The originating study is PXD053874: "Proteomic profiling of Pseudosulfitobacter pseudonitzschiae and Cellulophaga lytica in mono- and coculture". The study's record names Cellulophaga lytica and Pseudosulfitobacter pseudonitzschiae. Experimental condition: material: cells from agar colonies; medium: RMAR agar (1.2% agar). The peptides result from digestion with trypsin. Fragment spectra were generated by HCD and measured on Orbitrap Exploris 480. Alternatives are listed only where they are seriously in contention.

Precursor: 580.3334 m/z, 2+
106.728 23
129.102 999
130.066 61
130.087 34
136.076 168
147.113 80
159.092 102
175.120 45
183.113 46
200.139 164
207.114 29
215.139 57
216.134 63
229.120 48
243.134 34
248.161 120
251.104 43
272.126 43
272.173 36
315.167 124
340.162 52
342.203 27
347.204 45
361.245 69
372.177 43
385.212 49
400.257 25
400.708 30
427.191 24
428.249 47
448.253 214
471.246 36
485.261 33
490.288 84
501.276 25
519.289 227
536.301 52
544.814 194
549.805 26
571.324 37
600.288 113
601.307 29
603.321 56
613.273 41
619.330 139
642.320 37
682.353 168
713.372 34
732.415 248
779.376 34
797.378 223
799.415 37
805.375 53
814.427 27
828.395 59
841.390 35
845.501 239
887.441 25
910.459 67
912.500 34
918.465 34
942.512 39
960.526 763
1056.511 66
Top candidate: AKDLLEEITK (0.99)
Mods: none
Calculated mass: 1158.6496 Da
Share of listed intensity explained: 62%
Backbone bonds with an ion: 9 of 9
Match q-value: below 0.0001
Source protein: Polyphosphate kinase (ppk, F0RIP0)
Residues: 77-86
Precursor neutral mass: 1158.652 Da
Peak annotations:
106.728 23 n/a
129.102 999 y1-H2O
130.066 61 n/a
130.087 34 y1-NH3
136.076 168 n/a
147.113 80 y1
159.092 102 n/a
175.120 45 n/a
183.113 46 b2-NH3
200.139 164 b2
207.114 29 n/a
215.139 57 int IT
216.134 63 n/a
229.120 48 int DL
243.134 34 int LE
248.161 120 y2
251.104 43 n/a
272.126 43 n/a
272.173 36 n/a
315.167 124 b3
340.162 52 n/a
342.203 27 int DLL
347.204 45 n/a
361.245 69 y3
372.177 43 int LEE
385.212 49 n/a
400.257 25 a4
400.708 30 n/a
427.191 24 n/a
428.249 47 b4
448.253 214 n/a
471.246 36 int DLLE
485.261 33 int LLEE
490.288 84 y4
501.276 25 n/a
519.289 227 n/a
536.301 52 y9-NH3++
544.814 194 y9++
549.805 26 n/a
571.324 37 precursor-H2O++
600.288 113 n/a
601.307 29 n/a
603.321 56 n/a
613.273 41 n/a
619.330 139 y5
642.320 37 n/a
682.353 168 n/a
713.372 34 n/a
732.415 248 y6
779.376 34 n/a
797.378 223 n/a
799.415 37 b7
805.375 53 n/a
814.427 27 n/a
828.395 59 n/a
841.390 35 n/a
845.501 239 y7
887.441 25 n/a
910.459 67 n/a
912.500 34 b8
918.465 34 n/a
942.512 39 y8-H2O
960.526 763 y8
1056.511 66 n/a
Apparently also in the isolation window: SKPNQSWLDYATTAR (3+, m/z 579.96): y1 175.12, b2 216.13, y3 347.20, y4 448.25, y5 519.29, b6 642.32, y6 682.35, y7 797.38, b7 828.40, y8 910.46, b9 1056.51